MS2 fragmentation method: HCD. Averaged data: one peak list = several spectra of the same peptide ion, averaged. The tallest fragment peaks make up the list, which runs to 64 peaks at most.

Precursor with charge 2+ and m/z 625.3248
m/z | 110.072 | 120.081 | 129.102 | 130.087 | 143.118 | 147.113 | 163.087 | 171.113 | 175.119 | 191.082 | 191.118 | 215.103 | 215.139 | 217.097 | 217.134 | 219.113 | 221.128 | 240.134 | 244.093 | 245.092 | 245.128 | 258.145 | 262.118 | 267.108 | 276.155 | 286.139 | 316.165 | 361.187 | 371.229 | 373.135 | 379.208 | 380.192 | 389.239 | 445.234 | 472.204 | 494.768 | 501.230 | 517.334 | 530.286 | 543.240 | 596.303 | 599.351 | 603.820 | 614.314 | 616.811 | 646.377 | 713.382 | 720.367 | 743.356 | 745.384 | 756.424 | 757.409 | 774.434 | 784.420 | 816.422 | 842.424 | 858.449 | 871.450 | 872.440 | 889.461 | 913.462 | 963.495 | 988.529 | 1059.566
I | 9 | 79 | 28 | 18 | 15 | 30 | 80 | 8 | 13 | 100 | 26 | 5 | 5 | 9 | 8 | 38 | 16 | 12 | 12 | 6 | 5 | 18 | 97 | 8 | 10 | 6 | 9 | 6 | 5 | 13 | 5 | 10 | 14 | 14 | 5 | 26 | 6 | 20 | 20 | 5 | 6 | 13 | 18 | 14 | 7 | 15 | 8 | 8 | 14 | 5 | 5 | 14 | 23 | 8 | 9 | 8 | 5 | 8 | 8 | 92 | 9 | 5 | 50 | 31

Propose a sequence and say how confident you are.
[Carbamyl]-FAVDQEKLEK
P(correct): 0.99
Could also be: nothing close

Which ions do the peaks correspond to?
120.081  immonium F
129.102  y(1)-18
130.087  y(1)-17
143.118  internal AV-28
147.113  y(1)
163.087  a(1)
171.113  internal AV
191.082  b(1)
215.103  internal VD
244.093  internal DQ
258.145  y(2)-18
262.118  b(2)
276.155  y(2)
286.139  internal AVD
361.187  b(3)
371.229  y(3)-18
373.135  internal DQE
379.208  y(6)-17^2
389.239  y(3)
445.234  y(7)^2
472.204  internal VDQE
494.768  y(8)^2
501.230  internal DQEK
517.334  y(4)
530.286  y(9)^2
616.811  precursor-17^2
646.377  y(5)
756.424  y(6)-18
757.409  y(6)-17
774.434  y(6)
871.450  y(7)-18
872.440  y(7)-17
889.461  y(7)
988.529  y(8)
1059.566  y(9)

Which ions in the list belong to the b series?
b1, b2 and b3.

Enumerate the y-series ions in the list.
y1, y2, y3, y4, y5, y6, y7, y8 and y9.

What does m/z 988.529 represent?
mz=988.529; ion=y(8); description=the last 8 residues (VDQEKLEK), charge 1+